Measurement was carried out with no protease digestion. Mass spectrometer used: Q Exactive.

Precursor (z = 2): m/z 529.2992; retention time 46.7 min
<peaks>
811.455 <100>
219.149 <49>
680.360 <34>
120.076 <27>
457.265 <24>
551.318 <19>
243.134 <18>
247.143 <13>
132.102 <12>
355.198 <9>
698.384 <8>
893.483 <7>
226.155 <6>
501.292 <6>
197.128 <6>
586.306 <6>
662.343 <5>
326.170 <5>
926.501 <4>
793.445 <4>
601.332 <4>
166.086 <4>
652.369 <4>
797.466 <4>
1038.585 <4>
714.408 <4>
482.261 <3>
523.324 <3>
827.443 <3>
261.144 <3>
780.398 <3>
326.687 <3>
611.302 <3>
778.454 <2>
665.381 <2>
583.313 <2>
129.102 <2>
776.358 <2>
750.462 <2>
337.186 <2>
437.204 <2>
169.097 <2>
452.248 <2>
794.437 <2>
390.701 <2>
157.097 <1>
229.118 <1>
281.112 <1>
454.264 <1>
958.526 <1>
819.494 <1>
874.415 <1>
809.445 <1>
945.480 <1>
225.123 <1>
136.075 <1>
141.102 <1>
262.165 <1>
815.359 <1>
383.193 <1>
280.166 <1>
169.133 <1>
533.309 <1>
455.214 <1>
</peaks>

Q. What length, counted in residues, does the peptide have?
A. The peptide is 9 residues long.

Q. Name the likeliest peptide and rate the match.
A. VFPKEPVEL
Match probability: 99%

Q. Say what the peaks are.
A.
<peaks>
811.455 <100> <y7>
219.149 <49> <a2>
680.360 <34> <internal PKEPVE>
120.076 <27> <?>
457.265 <24> <y4>
551.318 <19> <internal PKEPV>
243.134 <18> <y2-H2O>
247.143 <13> <b2>
132.102 <12> <y1>
355.198 <9> <internal PKE>
698.384 <8> <b6>
893.483 <7> <?>
226.155 <6> <internal PK>
501.292 <6> <?>
197.128 <6> <internal PV>
586.306 <6> <y5>
662.343 <5> <?>
326.170 <5> <internal EPV>
926.501 <4> <b8>
793.445 <4> <y7-H2O>
601.332 <4> <b5>
166.086 <4> <?>
652.369 <4> <?>
797.466 <4> <?>
1038.585 <4> <?>
714.408 <4> <y6>
482.261 <3> <?>
523.324 <3> <?>
827.443 <3> <?>
261.144 <3> <y2>
780.398 <3> <?>
326.687 <3> <?>
611.302 <3> <?>
778.454 <2> <?>
665.381 <2> <?>
583.313 <2> <?>
129.102 <2> <?>
776.358 <2> <?>
750.462 <2> <?>
337.186 <2> <internal PKE-H2O>
437.204 <2> <?>
169.097 <2> <?>
452.248 <2> <internal PKEP>
794.437 <2> <y7-NH3>
390.701 <2> <?>
157.097 <1> <?>
229.118 <1> <internal VE>
281.112 <1> <?>
454.264 <1> <internal KEPV>
958.526 <1> <y8>
819.494 <1> <?>
874.415 <1> <?>
809.445 <1> <?>
945.480 <1> <?>
225.123 <1> <?>
136.075 <1> <?>
141.102 <1> <?>
262.165 <1> <?>
815.359 <1> <?>
383.193 <1> <?>
280.166 <1> <?>
169.133 <1> <internal PV-CO>
533.309 <1> <?>
455.214 <1> <internal EPVE>
</peaks>